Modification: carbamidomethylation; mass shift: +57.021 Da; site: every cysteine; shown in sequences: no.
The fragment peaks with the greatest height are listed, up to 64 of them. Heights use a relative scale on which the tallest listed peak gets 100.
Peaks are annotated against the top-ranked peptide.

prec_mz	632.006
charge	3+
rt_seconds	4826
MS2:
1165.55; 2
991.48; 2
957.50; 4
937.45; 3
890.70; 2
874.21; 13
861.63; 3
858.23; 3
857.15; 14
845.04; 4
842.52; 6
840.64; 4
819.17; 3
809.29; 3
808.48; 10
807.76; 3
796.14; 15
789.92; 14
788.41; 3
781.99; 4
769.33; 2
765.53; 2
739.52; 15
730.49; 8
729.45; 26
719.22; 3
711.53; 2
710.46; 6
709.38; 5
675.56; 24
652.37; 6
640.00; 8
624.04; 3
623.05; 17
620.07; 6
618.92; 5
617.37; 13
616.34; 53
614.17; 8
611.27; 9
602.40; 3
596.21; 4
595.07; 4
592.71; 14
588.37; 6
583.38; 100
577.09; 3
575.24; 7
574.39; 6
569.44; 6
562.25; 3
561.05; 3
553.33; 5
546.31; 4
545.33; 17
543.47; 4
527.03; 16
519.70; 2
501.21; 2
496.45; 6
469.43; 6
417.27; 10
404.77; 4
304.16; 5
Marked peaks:
304.16,y(2)+
417.27,y(3)+
545.33,y(4)+
616.34,y(5)+
729.45,y(6)+
842.52,y(7)+
957.50,y(8)+
819.17,y(14)++
709.38,b(7)+
808.48,b(8)+
404.77,b(8)++
937.45,b(9)+
469.43,b(9)++
527.03,b(10)++
1165.55,b(11)+
583.38,b(11)++
640.00,b(12)++
675.56,b(13)++
739.52,b(14)++
796.14,b(15)++
874.21,b(16)++
546.31,y(4)+ isotope
617.37,y(5)+ isotope
809.29,b(8)+ isotope
Matches:
- AGESKHVVEDLIAQIRE (prob. 99%)
Modifications: none; Theoretical neutral mass: 1892.9956 Da; Cleavages seen: 11 of 16; Protein: Neprilysin (MME, P08473); Organism: Homo sapiens

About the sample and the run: Taxon: Homo sapiens. Sample details: method: Orbitrap Fusion Lumos, chymotrypsin digest, CID. enzyme=chymotrypsin. The data were collected using CID fragmentation. Low-resolution MS/MS; allow 0.5 m/z on fragment masses.